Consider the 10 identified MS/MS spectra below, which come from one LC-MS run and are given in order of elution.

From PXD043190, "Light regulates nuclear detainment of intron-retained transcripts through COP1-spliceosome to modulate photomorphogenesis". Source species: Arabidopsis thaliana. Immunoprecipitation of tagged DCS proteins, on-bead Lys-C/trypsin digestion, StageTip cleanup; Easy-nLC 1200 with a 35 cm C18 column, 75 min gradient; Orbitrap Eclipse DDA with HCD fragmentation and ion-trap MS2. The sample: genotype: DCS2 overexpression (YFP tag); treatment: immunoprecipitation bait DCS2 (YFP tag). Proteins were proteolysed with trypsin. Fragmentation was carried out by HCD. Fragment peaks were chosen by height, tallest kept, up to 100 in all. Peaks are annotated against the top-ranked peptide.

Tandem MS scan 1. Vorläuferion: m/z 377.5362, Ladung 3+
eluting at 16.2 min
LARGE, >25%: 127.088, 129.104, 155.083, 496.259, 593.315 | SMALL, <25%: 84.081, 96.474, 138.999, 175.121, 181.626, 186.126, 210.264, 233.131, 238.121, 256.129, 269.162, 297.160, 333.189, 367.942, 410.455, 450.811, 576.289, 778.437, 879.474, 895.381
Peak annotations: 84.081 immonium K-NH3, 127.088 a2, 155.083 b2, 175.121 y1, 186.126 internal-GK, 297.160 y5++, 333.189 y3, 496.259 y4, 576.289 y5-NH3, 593.315 y5, 778.437 y7, 879.474 y8
Peptide: PGPTGKPYSAR
Conf.: secure, 99%

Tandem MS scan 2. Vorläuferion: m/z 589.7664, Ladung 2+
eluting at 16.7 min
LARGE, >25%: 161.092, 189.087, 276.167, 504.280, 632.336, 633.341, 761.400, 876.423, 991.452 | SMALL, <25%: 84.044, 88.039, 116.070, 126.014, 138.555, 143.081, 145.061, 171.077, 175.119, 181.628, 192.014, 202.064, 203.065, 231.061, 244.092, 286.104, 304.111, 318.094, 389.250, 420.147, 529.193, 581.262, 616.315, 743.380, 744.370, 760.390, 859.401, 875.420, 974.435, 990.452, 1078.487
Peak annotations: 84.044 immonium Q-NH3, 88.039 immonium D, 161.092 a2, 171.077 b2-H2O, 175.119 y1, 189.087 b2, 203.065 internal-SD, 231.061 internal-DD, 244.092 internal-DQ, 276.167 y2, 286.104 b3-H2O, 304.111 b3, 318.094 internal-SDD, 389.250 y3, 504.280 y4, 529.193 b5-H2O, 632.336 y5, 760.390 y6, 875.420 y7, 990.452 y8
Peptide: TSDDQQDITR
Conf.: secure, 99%

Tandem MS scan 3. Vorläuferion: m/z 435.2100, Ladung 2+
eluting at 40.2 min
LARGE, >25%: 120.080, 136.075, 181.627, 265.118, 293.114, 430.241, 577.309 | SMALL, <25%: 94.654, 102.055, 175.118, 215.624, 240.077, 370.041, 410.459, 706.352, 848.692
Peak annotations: 102.055 immonium E, 120.080 immonium F, 136.075 immonium Y, 175.118 y1, 215.624 y4++, 265.118 a2, 293.114 b2, 430.241 y4, 577.309 y5, 706.352 y6
Peptide: YEFPTGR
Conf.: secure, 98%

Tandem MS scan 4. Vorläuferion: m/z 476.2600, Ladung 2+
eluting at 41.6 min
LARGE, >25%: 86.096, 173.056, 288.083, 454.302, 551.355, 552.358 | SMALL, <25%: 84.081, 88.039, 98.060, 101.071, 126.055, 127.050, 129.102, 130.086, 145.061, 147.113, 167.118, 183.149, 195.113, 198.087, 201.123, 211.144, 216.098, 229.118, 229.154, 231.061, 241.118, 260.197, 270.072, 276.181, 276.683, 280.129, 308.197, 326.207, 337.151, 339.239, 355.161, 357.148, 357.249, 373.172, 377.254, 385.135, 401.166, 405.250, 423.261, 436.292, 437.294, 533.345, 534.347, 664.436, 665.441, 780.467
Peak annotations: 84.081 immonium K-NH3, 86.096 immonium L/I, 88.039 immonium D, 129.102 y1-H2O, 130.086 y1-NH3, 145.061 a2, 147.113 y1, 167.118 internal-PP-CO, 173.056 b2, 183.149 internal-IP-CO, 195.113 internal-PP, 201.123 internal-DI-CO, 211.144 internal-IP, 229.118 internal-DI, 231.061 internal-DD, 260.197 y2, 270.072 b3-H2O, 276.181 y5++, 288.083 b3, 308.197 internal-IPP, 339.239 y3-H2O, 357.249 y3, 373.172 a4, 401.166 b4, 405.250 internal-IPPP, 436.292 y4-H2O, 454.302 y4, 551.355 y5, 664.436 y6
Peptide: GDDIPPPIK
Conf.: secure, 99%

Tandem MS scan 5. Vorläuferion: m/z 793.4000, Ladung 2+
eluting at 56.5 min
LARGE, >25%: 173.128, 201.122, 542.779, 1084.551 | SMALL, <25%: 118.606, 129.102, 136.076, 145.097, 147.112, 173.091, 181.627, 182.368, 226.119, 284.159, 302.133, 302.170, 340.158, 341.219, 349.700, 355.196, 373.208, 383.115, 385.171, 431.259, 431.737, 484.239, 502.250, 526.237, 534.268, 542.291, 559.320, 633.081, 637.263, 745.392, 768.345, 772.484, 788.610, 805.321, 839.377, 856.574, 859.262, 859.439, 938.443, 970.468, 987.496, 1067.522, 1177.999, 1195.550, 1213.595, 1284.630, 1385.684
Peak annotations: 129.102 y1-H2O, 145.097 internal-TA-CO, 147.112 y1, 173.091 internal-TA, 173.128 a2, 201.122 b2, 226.119 internal-PQ, 284.159 b3-H2O, 302.133 internal-TAE, 302.170 b3, 340.158 internal-PQN, 355.196 b4-H2O, 373.208 b4, 431.259 y4, 484.239 b5-H2O, 502.250 b5, 526.237 internal-PQNW, 534.268 y9-NH3++, 542.291 y5-NH3, 542.779 y9++, 559.320 y5, 745.392 y6, 768.345 internal-PQNWQN, 859.439 y7, 970.468 y8-NH3, 987.496 y8, 1067.522 y9-NH3, 1084.551 y9, 1213.595 y10, 1284.630 y11, 1385.684 y12
Peptide: TVTAEPQNWQNAVK
Conf.: secure, 99%

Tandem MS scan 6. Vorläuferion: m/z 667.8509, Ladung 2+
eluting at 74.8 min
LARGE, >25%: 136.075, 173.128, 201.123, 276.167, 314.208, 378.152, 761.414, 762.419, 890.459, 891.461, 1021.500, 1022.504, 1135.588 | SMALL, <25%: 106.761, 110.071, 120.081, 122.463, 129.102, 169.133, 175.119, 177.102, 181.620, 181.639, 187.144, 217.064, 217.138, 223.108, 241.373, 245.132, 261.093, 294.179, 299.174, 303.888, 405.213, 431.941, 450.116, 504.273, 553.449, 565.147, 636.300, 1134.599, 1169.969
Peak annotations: 173.128 a2, 175.119 y1, 201.123 b2, 217.138 internal-LM-CO, 245.132 internal-LM, 261.093 internal-ME, 276.167 y2, 314.208 b3, 405.213 y3, 504.273 y4, 761.414 y7, 890.459 y8, 1021.500 y9
Peptide: SILMEGSLVETR
Conf.: secure, 99%

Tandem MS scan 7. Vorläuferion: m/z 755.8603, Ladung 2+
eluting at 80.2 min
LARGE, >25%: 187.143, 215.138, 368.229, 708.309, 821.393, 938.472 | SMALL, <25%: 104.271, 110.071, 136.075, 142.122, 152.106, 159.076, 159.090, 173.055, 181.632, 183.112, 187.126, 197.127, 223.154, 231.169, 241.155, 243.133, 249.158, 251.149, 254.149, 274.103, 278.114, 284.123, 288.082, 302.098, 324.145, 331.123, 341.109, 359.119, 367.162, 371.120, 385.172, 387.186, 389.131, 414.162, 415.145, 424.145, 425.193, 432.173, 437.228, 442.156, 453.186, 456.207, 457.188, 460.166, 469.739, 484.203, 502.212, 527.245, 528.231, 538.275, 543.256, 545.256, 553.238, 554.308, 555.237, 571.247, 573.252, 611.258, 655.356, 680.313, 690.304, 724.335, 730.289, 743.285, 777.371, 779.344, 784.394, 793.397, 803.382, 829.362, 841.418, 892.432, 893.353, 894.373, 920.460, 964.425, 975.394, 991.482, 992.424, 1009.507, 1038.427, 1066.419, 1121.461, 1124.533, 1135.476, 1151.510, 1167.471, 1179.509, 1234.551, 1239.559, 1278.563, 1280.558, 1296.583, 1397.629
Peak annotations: 110.071 immonium H, 159.076 internal-TG, 159.090 immonium W, 173.055 internal-GD, 187.143 a2, 197.127 b2-H2O, 215.138 b2, 223.154 internal-HI-CO, 231.169 y2, 251.149 internal-HI, 254.149 b3-H2O, 274.103 internal-TGD, 284.123 internal-DAP, 288.082 internal-GDD, 302.098 internal-DDA, 324.145 internal-WH, 359.119 internal-GDDA, 368.229 y3, 385.172 internal-PGET, 387.186 b4, 389.131 internal-TGDD, 425.193 internal-TWH, 437.228 internal-WHI, 469.739 y8++, 484.203 b5-H2O, 502.212 b5, 538.275 internal-TWHI, 545.256 a6, 554.308 y4, 555.237 b6-H2O, 571.247 internal-PGETW, 573.252 b6, 655.356 y5, 708.309 internal-PGETWH, 784.394 y6, 841.418 y7, 920.460 y8-H2O, 938.472 y8, 1009.507 y9, 1124.533 y10, 1239.559 y11, 1278.563 y12-H2O, 1280.558 b12, 1296.583 y12, 1397.629 y13
Peptide: ITGDDAPGETWHIV
Conf.: secure, 99%

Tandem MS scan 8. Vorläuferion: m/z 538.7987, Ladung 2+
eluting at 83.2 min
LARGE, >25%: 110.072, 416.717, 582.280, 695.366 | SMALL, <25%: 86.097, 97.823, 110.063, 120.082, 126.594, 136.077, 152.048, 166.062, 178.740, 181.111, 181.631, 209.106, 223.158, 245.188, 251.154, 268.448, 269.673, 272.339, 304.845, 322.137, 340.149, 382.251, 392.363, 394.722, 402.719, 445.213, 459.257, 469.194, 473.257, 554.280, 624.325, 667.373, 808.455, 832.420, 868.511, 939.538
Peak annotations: 86.097 immonium L/I, 110.072 immonium H, 181.111 a2, 209.106 b2, 223.158 internal-IH-CO, 245.188 y2, 251.154 internal-IH, 322.137 b3-H2O, 340.149 b3, 382.251 y3, 416.717 b7++, 469.194 b4, 473.257 b8++, 554.280 a5, 582.280 b5, 667.373 a6, 695.366 b6, 832.420 b7, 868.511 y7, 939.538 y8
Peptide: HAMEIIHLL
Conf.: secure, 99%

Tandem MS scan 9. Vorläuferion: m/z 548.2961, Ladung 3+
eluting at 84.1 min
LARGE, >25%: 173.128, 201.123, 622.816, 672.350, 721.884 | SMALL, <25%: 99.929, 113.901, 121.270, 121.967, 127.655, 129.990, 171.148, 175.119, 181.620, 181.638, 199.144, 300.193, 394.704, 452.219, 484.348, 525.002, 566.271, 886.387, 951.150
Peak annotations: 171.148 internal-VV-CO, 173.128 a2, 175.119 y1, 199.144 internal-VV, 201.123 b2, 300.193 b3, 394.704 y6++, 452.219 y7++, 566.271 y9++, 622.816 y10++, 672.350 y11++, 721.884 y12++
Peptide: SLVVILDDVNREDR
Conf.: secure, 99%

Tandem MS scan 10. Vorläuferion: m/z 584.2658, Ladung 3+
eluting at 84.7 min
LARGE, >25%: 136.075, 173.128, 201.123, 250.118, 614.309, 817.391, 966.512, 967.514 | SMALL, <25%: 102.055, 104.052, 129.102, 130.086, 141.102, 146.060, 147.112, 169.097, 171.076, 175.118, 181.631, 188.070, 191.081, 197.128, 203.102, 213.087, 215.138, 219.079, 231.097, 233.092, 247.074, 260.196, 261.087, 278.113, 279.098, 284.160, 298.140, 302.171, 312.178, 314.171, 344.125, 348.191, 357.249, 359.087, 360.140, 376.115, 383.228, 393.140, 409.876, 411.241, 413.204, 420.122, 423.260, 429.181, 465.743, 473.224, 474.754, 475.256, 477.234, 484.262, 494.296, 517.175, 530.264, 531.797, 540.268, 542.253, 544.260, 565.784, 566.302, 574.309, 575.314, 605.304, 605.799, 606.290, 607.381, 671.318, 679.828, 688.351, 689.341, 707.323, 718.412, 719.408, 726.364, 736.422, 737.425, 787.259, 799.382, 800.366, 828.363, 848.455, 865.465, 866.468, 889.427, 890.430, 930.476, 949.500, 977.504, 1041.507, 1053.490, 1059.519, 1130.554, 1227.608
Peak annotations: 102.055 immonium E, 104.052 immonium M, 136.075 immonium Y, 175.118 y1, 250.118 a2, 261.087 b2-NH3, 278.113 b2, 298.140 internal-PAE, 312.178 y2, 314.171 internal-AEI, 344.125 internal-DMP, 376.115 b3-NH3, 393.140 b3, 411.241 y3, 429.181 internal-MPAE, 465.743 y7++, 530.264 y8++, 540.268 internal-PAEIE, 565.784 y9++, 574.309 y4, 605.304 y10-H2O++, 605.799 y10-NH3++, 614.309 y10++, 671.318 y5-NH3, 679.828 y11++, 688.351 y5, 799.382 y6-H2O, 800.366 y6-NH3, 817.391 y6, 930.476 y7, 1041.507 y8-H2O, 1059.519 y8, 1130.554 y9, 1227.608 y10
Peptide: NYDMPAEIENYVHR
Conf.: secure, 99%